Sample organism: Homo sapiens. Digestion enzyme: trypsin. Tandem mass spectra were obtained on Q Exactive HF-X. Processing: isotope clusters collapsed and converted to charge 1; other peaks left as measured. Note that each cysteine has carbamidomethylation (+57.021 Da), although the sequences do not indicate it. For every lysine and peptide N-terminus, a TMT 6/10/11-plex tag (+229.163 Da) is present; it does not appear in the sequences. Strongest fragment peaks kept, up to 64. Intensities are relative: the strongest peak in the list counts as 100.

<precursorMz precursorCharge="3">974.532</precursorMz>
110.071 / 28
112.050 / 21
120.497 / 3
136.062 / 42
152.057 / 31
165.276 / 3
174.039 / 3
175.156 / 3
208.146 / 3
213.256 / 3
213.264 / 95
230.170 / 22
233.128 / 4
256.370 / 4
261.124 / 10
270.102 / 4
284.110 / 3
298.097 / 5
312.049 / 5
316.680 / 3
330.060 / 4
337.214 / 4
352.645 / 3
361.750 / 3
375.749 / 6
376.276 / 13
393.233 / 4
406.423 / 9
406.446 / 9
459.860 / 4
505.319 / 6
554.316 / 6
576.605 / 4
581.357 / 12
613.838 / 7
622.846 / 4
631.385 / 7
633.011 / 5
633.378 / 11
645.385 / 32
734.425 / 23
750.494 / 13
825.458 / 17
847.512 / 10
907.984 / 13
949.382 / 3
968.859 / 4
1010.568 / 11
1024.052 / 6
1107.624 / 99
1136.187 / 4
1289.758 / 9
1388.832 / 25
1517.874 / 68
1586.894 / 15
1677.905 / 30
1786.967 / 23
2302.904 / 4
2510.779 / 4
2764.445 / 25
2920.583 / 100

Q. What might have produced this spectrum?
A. YKPVTNQVECHPYLTQEK [high]

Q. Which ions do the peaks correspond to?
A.
| m/z | ion |
|---|---|
| 376.276 | y(1) |
| 505.319 | y(2) |
| 633.378 | y(3) |
| 734.425 | y(4) |
| 847.512 | y(5) |
| 1010.568 | y(6) |
| 1107.624 | y(7) |
| 554.316 | y(7)++ |
| 622.846 | y(8)++ |
| 393.233 | b(1) |
| 750.494 | b(2) |
| 375.749 | b(2)++ |
| 581.357 | b(6)++ |
| 1289.758 | b(7) |
| 645.385 | b(7)++ |
| 1388.832 | b(8) |
| 1517.874 | b(9) |
| 1677.905 | b(10) |
| 907.984 | b(11)++ |
| 613.838 | y(8)-H2O++ |
| 968.859 | p-NH3+++ |
| 233.128 | int. PY-CO |
| 261.124 | int. PY |
| 270.102 | int. CH-CO |
| 298.097 | int. CH |
| 110.071 | immonium H |
| 230.170 | cleaved tag |

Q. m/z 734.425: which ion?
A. Ion: y(4). m/z: 734.425. Corresponds to the last 4 residues (TQEK), charge 1+.

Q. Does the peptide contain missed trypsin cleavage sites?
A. Zero missed sites.